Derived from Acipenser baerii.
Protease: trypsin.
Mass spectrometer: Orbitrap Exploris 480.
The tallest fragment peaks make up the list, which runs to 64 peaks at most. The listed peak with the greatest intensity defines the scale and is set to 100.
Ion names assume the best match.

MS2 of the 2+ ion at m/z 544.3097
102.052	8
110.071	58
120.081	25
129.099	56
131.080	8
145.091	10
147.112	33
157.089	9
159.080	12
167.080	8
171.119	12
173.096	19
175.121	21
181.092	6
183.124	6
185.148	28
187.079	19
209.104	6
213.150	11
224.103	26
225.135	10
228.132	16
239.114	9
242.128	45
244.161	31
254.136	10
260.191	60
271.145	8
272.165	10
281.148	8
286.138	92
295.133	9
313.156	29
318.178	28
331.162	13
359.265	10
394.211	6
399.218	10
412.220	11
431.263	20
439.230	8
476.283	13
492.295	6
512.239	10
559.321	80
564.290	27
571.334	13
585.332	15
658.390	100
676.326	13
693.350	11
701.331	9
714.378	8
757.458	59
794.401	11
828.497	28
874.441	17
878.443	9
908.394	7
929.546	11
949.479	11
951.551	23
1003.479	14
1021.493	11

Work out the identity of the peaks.
y1+ (147.112) | y3+ (318.178) | y4+ (431.263) | y6+ (559.321) | y7+ (658.390) | y8+ (757.458) | y9+ (828.497) | y10+ (929.546) | b4+ (331.162) | b5-H2O+ (412.220) | a2+ (131.080)

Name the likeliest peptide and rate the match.
GTTAVVGALGNK
Estimated probability: 99%
Other candidates: -